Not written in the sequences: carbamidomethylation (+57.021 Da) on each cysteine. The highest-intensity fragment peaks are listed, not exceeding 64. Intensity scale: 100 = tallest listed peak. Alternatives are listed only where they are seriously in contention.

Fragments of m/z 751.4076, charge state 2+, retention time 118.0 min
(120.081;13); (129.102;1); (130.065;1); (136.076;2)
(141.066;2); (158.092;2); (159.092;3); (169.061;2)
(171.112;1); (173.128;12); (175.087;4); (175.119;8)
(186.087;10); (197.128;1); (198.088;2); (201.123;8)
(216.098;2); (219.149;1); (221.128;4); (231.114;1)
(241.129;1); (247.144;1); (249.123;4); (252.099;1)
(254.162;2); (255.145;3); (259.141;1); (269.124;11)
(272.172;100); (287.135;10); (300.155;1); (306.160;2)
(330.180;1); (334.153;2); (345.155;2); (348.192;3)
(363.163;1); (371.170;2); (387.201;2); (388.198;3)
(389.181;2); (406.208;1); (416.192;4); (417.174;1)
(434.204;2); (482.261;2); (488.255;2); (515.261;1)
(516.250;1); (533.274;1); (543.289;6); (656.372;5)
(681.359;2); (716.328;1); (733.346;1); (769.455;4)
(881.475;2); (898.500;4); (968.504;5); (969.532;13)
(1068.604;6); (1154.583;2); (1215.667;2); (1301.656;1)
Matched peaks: y1 at 175.119; y2 at 272.172; y3 at 387.201; y5 at 543.289; y6 at 656.372; y7 at 769.455; y8 at 898.500; y9 at 969.532; y10 at 1068.604; y11 at 1215.667; b2 at 186.087; b3 at 287.135; b4 at 434.204; b5 at 533.274; b7 at 733.346; y2-H2O at 254.162; y2-NH3 at 255.145; y8-NH3 at 881.475; b2-NH3 at 169.061; b3-H2O at 269.124; b4-H2O at 416.192; b4-NH3 at 417.174; b5-H2O at 515.261; b5-NH3 at 516.250; b7-NH3 at 716.328; a2 at 158.092; a3 at 259.141; a4 at 406.208; VA internal at 171.112; NT-H2O internal at 198.088; NT internal at 216.098; FV-CO internal at 219.149; TF-CO internal at 221.128; TF-H2O internal at 231.114; FV internal at 247.144; TF internal at 249.123; VAE internal at 300.155; TFV-H2O internal at 330.180; NTF-H2O internal at 345.155; TFV internal at 348.192; NTF internal at 363.163; imm F at 120.081
Proposed sequence: ANTFVAEILGVDPR
Certainty: 99%
Competing matches: none close
Chemical formula: C67H108N18O21
Bonds covered: 11 of 13
Neutral mass: 1500.801 Da
Order not shown by the fragments: A1-N2, G10-V11

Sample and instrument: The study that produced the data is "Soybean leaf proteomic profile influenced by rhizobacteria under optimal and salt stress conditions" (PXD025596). Taxon: Glycine max. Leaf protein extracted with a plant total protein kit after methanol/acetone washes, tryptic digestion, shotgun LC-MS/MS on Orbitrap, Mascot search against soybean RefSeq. Recorded for this sample: material: leaf; setting: growth chamber, vermiculite; time: 28 days after planting. The digesting enzyme was trypsin. Mass spectrometer: Q Exactive HF.